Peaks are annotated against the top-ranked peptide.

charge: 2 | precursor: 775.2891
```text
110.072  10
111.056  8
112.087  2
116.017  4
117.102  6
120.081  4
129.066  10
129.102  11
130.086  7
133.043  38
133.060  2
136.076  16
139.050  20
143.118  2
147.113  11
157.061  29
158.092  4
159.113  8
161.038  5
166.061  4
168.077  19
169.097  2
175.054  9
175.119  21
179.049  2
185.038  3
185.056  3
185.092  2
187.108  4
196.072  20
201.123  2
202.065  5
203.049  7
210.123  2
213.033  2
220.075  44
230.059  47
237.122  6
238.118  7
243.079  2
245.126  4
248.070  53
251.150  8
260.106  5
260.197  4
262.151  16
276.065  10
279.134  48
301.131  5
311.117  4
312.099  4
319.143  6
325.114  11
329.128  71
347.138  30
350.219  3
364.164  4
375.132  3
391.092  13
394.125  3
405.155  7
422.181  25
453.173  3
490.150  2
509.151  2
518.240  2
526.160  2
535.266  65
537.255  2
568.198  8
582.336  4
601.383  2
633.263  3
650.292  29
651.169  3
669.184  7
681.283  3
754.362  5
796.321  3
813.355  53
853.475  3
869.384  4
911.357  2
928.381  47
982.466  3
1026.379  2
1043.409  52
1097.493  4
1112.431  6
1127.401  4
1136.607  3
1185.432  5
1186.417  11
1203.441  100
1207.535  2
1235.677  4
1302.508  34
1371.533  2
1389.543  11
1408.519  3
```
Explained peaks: y1 +R at 175.12 | y2 +S at 262.15 | y3 +C[Carbamidomethyl] at 422.18 | y4 +L at 535.27 | y5 +D at 650.29 | y6 +Y at 813.36 | y7 +D at 928.38 | y8 +D at 1043.41 | y9 +C[Carbamidomethyl] at 1203.44 | y10 +V at 1302.51 | y11 +S at 1389.54 | b2 +C[Carbamidomethyl]S at 248.07 | b3 +V at 347.14 | y1-NH3 at 158.09 | y2-NH3 at 245.13 | y3-NH3 at 405.16 | y4-NH3 at 518.24 | y5-NH3 at 633.26 | y6-NH3 at 796.32 | y7-NH3 at 911.36 | y8-NH3 at 1026.38 | y9-H2O at 1185.43 | y9-NH3 at 1186.42 | y11-H2O at 1371.53 | b2-H2O at 230.06 | b3-H2O at 329.13 | a1 at 133.04 | a2 at 220.08 | a3 at 319.14 | internal SV-CO at 159.11 | internal SV-H2O at 169.10 | internal SV at 187.11 | internal VC[Carbamidomethyl] at 260.11 | internal C[Carbamidomethyl]D at 276.07 | internal VC[Carbamidomethyl]D at 375.13 | internal C[Carbamidomethyl]DD at 391.09 | internal DDY at 394.13 | internal DDYD at 509.15 | R-NH3 immonium at 112.09 | Y immonium at 136.08
Top candidate: C[Carbamidomethyl]SVC[Carbamidomethyl]DDYDLC[Carbamidomethyl]SR
Match confidence: 99%
Modified residues: carbamidomethylation on C1, carbamidomethylation on C4 and carbamidomethylation on C10
Calculated mass: 1548.5643 Da
Bonds covered: 11 of 11
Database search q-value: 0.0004
Measured neutral mass: 1548.564 Da

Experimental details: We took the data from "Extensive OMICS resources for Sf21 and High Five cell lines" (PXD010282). Species listed for the study: Spodoptera frugiperda and Trichoplusia ni. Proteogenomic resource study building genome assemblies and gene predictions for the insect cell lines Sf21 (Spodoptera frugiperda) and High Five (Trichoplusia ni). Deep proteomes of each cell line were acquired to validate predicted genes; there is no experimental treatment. Sample details: strain: Sf21; material: cells; extract: tryptic peptides, high pH reversed-phase prefractionated; method: MaxQuant Andromeda peak list, HCD FTMS. Protease: trypsin. Charge deconvolution was applied to those fragments whose charge was readable.